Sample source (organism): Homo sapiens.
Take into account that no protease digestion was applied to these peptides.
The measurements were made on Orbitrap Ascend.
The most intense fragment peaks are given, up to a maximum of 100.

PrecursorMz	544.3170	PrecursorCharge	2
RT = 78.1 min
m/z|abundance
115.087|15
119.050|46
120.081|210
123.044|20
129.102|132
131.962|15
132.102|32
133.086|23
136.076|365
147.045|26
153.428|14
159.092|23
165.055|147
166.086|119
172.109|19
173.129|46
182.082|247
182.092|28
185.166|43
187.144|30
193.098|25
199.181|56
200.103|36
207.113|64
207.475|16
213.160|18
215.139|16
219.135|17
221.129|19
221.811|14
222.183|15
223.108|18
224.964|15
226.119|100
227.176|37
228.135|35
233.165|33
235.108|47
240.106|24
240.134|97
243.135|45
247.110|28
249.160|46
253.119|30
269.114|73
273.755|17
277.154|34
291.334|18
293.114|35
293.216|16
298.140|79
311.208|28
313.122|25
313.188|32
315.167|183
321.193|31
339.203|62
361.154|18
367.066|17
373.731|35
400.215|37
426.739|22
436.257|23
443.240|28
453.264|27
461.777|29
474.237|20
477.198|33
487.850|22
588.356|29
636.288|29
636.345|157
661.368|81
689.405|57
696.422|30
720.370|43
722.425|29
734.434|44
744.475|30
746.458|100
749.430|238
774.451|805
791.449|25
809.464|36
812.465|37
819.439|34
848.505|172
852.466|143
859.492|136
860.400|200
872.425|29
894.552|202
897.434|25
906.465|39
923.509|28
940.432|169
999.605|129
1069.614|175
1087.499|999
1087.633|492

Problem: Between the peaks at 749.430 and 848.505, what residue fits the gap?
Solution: The residue matching the gap of 99.075 is valine (V), residue mass 99.068.

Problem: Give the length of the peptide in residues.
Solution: Residue count: 9.

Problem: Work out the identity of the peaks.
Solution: 166.086 (y1), 636.345 (y5), 749.430 (y6), 848.505 (y7), 240.134 (b2), 339.203 (b3), 722.425 (b6), 809.464 (b7), 461.777 (b8^2), 223.108 (b2-17), 321.193 (b3-18), 791.449 (b7-18), 453.264 (b8-17^2), 311.208 (a3), 1087.633 (p), 120.081 (imm F)

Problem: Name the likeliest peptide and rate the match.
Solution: (pyro)-QKVLNRSLF (99%)

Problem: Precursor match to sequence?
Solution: The calculated value is m/z 544.3166, and the resulting error is +0.8 ppm.

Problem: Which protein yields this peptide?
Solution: Dual oxidase 1 (DUOX1, Q9NRD9), residues 1476 to 1484 (shared; other genes: 1).

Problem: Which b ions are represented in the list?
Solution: b2, b3, b6, b7 and b8.